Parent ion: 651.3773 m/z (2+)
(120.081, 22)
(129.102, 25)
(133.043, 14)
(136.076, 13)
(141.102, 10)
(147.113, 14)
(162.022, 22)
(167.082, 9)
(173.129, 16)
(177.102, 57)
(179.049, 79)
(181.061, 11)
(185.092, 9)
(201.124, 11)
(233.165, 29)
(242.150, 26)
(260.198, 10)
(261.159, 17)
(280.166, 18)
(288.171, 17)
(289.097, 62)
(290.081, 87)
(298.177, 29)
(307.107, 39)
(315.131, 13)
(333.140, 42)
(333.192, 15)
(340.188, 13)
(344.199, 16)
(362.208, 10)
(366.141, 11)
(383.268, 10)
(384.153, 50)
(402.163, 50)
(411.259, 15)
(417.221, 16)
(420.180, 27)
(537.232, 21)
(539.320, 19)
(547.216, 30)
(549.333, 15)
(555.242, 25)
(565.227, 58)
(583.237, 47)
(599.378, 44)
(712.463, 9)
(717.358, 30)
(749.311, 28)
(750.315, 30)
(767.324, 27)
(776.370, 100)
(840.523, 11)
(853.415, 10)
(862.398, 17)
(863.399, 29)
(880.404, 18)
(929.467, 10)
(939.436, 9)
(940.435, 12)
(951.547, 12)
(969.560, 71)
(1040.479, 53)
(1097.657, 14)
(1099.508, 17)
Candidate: [Carbamidomethyl]-FKEQLPEILK (confidence 80%)
Neutral mass: 1300.740 Da
Peaks accounted for:
m/z 120.081: Imm-F
m/z 129.102: y1-H2O+
m/z 147.113: y1+
m/z 177.102: a1+
m/z 260.198: y2+
m/z 333.192: b2+
m/z 549.333: y9++
m/z 599.378: y5+
m/z 712.463: y6+
m/z 840.523: y7+
m/z 929.467: b7+
m/z 951.547: y8-H2O+
m/z 969.560: y8+
m/z 1097.657: y9+

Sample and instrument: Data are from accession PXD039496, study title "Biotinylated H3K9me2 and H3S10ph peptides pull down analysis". The sample material stems from Mus musculus. Sample conditions: strain: EGFP-SSC cell line; material: spermatogonial stem cell lysate; time: 48 h differentiation co-culture; extract: biotin-streptavidin peptide pull-down, on-bead digest. Proteins were subjected to digestion with trypsin. The experiment used Orbitrap Fusion Lumos as its mass spectrometer. Charge deconvolution was applied to those fragments whose charge was readable.